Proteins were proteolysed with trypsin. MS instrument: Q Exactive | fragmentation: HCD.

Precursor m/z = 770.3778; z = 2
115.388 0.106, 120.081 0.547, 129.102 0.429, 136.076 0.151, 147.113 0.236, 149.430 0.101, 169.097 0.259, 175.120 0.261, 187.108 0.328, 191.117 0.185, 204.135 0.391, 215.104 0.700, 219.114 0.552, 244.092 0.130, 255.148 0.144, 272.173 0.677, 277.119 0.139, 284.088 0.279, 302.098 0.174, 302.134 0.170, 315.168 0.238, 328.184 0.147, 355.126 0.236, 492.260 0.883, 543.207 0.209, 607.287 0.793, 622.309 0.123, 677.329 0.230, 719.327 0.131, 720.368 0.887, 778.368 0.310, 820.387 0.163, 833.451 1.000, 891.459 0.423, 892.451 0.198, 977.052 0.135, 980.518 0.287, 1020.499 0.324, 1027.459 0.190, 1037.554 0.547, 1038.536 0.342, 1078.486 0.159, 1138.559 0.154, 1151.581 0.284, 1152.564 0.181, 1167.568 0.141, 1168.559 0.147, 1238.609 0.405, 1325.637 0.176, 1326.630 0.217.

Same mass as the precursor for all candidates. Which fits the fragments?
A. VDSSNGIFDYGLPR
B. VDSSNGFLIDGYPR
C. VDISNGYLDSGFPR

Option B, VDSSNGFLIDGYPR. The number of matched b and y ions is 11 for A, 14 for B and 5 for C.

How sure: 99%
Identified fragments: {"175.12": "y1", "272.17": "y2", "492.26": "y4", "607.29": "y5", "720.37": "y6", "833.45": "y7", "980.52": "y8", "1037.55": "y9", "1151.58": "y10", "1238.61": "y11", "1325.64": "y12", "215.10": "b2", "302.13": "b3", "820.39": "b8", "255.15": "y2-NH3", "1020.50": "y9-NH3", "543.21": "b6-NH3", "187.11": "a2", "120.08": "immonium F", "136.08": "immonium Y", "1326.63": "y12 13C"}